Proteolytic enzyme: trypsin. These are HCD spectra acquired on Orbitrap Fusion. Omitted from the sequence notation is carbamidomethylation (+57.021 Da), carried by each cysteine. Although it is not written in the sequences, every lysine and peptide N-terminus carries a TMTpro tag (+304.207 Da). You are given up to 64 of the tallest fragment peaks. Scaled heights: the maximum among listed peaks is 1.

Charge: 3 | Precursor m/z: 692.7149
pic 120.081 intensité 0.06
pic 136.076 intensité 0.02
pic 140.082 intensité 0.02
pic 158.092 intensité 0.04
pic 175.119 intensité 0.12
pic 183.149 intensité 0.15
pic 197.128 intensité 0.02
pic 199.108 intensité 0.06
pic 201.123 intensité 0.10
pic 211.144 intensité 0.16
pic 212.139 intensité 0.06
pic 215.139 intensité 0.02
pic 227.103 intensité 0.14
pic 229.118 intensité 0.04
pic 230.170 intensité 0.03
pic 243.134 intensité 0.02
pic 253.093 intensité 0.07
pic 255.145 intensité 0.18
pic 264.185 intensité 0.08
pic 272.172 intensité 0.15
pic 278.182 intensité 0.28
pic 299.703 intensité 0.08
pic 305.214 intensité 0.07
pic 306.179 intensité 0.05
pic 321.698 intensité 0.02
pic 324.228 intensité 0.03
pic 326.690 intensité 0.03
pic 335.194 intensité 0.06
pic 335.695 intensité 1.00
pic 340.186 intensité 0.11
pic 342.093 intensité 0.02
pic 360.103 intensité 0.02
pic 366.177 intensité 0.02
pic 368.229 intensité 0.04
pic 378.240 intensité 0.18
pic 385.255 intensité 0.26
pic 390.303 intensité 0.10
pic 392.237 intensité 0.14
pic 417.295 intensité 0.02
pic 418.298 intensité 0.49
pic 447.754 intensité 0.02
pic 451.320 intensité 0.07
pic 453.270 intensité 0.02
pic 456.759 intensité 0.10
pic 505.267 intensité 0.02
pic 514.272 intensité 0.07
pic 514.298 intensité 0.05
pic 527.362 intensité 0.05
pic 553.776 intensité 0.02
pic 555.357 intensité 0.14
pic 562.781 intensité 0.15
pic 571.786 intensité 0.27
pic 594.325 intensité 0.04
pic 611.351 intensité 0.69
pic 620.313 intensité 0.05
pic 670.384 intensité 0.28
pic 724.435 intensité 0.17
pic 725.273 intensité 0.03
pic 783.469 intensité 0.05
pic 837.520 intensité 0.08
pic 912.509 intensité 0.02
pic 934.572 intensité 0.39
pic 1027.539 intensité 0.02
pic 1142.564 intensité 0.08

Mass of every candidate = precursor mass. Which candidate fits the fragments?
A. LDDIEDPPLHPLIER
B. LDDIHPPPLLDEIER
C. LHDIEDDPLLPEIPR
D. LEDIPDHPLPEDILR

C, namely LHDIEDDPLLPEIPR.

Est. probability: 0.99
Assigned peaks: b3²⁺ at 335.695 | y5 at 611.351 | b1 at 418.298 | y8 at 934.572 | b3 at 670.384 | b2²⁺ at 278.182 | b7²⁺ at 571.786 | y3 at 385.255 | y2-NH3 at 255.145 | y6 at 724.435 | internal PL at 211.144 | b7-H2O²⁺ at 562.781 | y2 at 272.172 | internal PL-CO at 183.149 | b4²⁺ at 392.237 | internal PE at 227.103 | b2 at 555.357 | y1 at 175.119 | internal LPE at 340.186 | a1 at 390.303 | internal DI-CO at 201.123 | b5²⁺ at 456.759 | y7 at 837.520 | b7 at 1142.564 | internal HD at 253.093 | whole tag at 305.214 | b6²⁺ at 514.272 | internal PE-CO at 199.108 | a2 at 527.362 | b4 at 783.469 | y4 at 514.298 | y5²⁺ at 306.179 | b8²⁺ at 620.313 | y3-NH3 at 368.229 | internal DI at 229.118 | y5-NH3 at 594.325 | y1-NH3 at 158.092 | internal PLL at 324.228 | b3-H2O²⁺ at 326.690 | b6-H2O²⁺ at 505.267 | b5 at 912.509 | internal EDD-H2O at 342.093 | internal IE-CO at 215.139 | b5-H2O²⁺ at 447.754 | b6 at 1027.539 | internal IE at 243.134 | internal LLPE at 453.270 | internal HDI at 366.177 | internal EDD at 360.103